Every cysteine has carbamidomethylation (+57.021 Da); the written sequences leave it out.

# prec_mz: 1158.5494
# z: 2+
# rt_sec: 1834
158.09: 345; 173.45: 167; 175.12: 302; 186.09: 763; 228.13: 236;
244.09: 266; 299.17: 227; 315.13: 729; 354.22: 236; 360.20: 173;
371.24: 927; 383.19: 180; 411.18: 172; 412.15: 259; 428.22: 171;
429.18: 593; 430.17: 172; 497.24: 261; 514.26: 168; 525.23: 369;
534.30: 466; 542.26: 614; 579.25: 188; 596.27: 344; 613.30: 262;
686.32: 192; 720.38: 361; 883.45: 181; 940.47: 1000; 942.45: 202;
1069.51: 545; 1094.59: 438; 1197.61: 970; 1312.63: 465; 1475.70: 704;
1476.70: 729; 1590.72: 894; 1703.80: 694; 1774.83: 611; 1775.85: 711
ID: NAENLALDYDKEGYWYPVR [99%]
Formula: C106H150N26O33
Calculated monoisotopic mass: 2315.0859 Da
Backbone bonds with an ion: 16 of 18
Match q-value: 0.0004
Protein: ABC transporter, solute-binding protein (HMPREF0397_0121, D5RA86)
Precursor neutral mass: 2315.084 Da
Residues whose order the peaks leave open: N1-A2, P17-V18
Labelled peaks:
  158.09 a(2)
  175.12 y(1)
  186.09 b(2)
  228.13 NL internal
  244.09 EN internal
  299.17 NLA internal
  315.13 b(3)
  354.22 y(3)-NH3
  371.24 y(3)
  412.15 b(4)-NH3
  428.22 AENL internal
  429.18 b(4)
  514.26 a(5)
  525.23 b(5)-NH3
  534.30 y(4)
  542.26 b(5)
  596.27 b(6)-NH3
  613.30 b(6)
  720.38 y(5)
  883.45 y(6)
  940.47 y(7)
  1069.51 y(8)
  1197.61 y(9)
  1312.63 y(10)
  1475.70 y(11)
  1476.70 y(11) M+1
  1590.72 y(12)
  1703.80 y(13)
  1774.83 y(14)

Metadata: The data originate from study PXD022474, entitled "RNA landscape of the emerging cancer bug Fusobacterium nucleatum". The sample material stems from Fusobacterium nucleatum subsp. nucleatum ATCC 23726. Conditions of this sample: strain: ATCC 23726. Peptides were generated by digestion with trypsin. How were the spectra acquired? On Orbitrap Fusion, using HCD.